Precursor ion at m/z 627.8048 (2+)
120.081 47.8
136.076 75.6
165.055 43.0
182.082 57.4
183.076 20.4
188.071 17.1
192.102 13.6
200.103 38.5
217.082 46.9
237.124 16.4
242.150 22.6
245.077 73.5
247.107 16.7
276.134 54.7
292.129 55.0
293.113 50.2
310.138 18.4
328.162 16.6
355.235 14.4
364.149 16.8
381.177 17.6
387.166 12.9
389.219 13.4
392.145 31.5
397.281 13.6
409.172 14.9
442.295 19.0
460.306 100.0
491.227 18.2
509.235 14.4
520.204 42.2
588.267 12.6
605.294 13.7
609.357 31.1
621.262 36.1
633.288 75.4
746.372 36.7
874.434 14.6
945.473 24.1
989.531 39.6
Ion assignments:
* 120.081 = imm. F
* 136.076 = imm. Y
* 182.082 = y1+
* 200.103 = int(QA)
* 217.082 = a2+
* 242.150 = int(QL)
* 245.077 = b2+
* 276.134 = int(FQ)
* 292.129 = y2-H2O+
* 293.113 = y2-NH3+
* 310.138 = y2+
* 328.162 = int(QAQ)
* 355.235 = int(QLL)
* 364.149 = a3+
* 381.177 = y3+
* 389.219 = int(FQL)
* 392.145 = b3+
* 491.227 = y4-H2O+
* 509.235 = y4+
* 520.204 = b4+
* 605.294 = y5-NH3+
* 633.288 = b5+
* 746.372 = b6+
* 874.434 = b7+
* 945.473 = b8+
Top candidate: DEFQLLQAQY 0.99
Modified residues: none
Formula: C57H83N13O19
Calculated monoisotopic mass: 1253.5928 Da
Precursor error: +1.8 ppm
Bonds covered: 8 of 9

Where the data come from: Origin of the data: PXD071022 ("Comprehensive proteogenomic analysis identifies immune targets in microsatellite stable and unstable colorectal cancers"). Sample species: Homo sapiens. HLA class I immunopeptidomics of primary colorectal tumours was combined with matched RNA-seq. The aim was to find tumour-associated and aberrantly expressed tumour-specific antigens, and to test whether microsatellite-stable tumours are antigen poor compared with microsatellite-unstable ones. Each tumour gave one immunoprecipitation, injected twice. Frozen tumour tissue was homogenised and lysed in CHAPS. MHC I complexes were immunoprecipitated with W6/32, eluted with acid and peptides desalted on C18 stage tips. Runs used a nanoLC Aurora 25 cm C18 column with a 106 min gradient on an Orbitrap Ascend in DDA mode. Conditions of this sample: material: primary tumor tissue (large intestine); clinical group: colorectal adenocarcinoma; extract: HLA class I peptides (W6/32 immunoprecipitation). Protease digestion: not performed. The mass spectrometer was Orbitrap Ascend.